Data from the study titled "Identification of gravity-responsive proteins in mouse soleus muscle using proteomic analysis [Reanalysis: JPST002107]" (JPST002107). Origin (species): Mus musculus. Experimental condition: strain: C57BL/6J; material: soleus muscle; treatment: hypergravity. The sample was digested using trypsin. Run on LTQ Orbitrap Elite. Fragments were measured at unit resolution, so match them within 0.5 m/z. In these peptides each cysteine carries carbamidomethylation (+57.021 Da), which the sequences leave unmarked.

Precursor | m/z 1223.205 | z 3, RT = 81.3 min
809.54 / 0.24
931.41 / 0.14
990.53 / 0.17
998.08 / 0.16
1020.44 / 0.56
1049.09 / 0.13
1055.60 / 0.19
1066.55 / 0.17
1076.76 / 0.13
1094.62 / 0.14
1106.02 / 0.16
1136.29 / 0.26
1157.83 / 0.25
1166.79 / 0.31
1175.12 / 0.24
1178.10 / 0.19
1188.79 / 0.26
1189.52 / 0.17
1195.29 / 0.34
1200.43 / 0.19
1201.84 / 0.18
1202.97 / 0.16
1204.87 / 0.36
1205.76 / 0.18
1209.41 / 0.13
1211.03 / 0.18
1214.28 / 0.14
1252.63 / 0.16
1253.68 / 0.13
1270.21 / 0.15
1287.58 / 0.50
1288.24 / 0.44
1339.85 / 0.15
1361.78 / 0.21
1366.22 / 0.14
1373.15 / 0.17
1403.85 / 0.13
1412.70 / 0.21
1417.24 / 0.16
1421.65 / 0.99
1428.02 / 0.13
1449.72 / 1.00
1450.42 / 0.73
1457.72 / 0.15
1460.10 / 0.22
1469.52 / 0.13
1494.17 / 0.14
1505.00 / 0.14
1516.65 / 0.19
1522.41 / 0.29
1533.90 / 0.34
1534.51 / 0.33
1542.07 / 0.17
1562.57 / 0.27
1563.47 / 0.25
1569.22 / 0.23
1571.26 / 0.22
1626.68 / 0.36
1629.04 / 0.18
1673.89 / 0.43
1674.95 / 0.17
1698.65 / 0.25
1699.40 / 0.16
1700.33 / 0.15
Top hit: GSQGSQGPAGPP(+15.99)GPP(+15.99)GPP(+15.99)GPP(+15.99)GVSGGGYDFGFEGDFYR
Match confidence: less likely
Precursor neutral mass: 3666.593 Da
Assigned peaks: 990.53: y8, 1252.63: y10, 1673.89: y15, 1020.44: y19²⁺, 1049.09: y20²⁺, 1287.58: y25²⁺, 1449.72: y29²⁺, 1533.90: y31²⁺, 1562.57: y32²⁺, 1626.68: y33²⁺, 1698.65: y35²⁺, 1094.62: b13, 1361.78: b16, 998.08: b23²⁺, 1339.85: b30²⁺, 1534.51: b34²⁺, 1253.68: y10+i, 1674.95: y15+i